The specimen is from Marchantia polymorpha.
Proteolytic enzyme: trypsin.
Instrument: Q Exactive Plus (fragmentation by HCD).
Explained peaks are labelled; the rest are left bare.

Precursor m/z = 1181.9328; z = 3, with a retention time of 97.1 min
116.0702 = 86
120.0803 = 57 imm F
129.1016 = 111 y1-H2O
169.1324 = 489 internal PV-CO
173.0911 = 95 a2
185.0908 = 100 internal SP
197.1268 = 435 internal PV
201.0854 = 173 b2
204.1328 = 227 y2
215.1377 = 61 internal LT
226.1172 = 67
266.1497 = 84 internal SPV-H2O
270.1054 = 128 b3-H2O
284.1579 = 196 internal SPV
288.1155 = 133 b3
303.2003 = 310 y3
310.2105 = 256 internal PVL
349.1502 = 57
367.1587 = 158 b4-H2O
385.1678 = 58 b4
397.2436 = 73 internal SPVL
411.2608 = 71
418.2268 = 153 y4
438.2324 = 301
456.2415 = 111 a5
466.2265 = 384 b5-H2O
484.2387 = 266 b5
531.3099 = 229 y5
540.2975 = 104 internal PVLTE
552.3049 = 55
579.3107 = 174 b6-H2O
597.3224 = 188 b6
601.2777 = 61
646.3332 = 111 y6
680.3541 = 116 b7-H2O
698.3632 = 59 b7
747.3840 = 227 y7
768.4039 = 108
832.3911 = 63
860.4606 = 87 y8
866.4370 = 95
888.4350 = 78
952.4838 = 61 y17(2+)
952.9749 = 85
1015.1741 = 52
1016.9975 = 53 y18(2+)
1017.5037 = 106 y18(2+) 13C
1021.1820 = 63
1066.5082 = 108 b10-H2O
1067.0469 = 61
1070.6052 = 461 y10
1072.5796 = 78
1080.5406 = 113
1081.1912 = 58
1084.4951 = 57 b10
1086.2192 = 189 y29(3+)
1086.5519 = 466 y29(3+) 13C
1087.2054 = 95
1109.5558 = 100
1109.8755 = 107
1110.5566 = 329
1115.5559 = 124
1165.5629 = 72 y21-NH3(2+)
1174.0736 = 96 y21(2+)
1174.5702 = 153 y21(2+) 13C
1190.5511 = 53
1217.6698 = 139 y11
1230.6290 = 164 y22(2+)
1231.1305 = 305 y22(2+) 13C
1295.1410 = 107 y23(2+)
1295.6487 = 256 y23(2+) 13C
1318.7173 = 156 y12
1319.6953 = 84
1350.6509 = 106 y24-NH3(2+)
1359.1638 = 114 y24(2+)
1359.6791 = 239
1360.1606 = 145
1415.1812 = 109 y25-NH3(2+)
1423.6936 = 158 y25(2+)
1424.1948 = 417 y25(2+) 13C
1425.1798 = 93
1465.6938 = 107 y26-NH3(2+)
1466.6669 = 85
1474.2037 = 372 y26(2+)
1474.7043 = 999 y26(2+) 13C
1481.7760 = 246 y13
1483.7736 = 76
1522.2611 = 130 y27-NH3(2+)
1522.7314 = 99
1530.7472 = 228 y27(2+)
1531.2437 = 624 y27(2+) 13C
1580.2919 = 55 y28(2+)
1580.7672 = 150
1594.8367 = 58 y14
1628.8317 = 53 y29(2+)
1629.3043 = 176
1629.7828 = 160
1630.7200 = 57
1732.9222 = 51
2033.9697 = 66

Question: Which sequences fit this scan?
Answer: EASPVLTEQELQSVEGDHIYTFPLLTDLDVGK
Estimated probability: 99%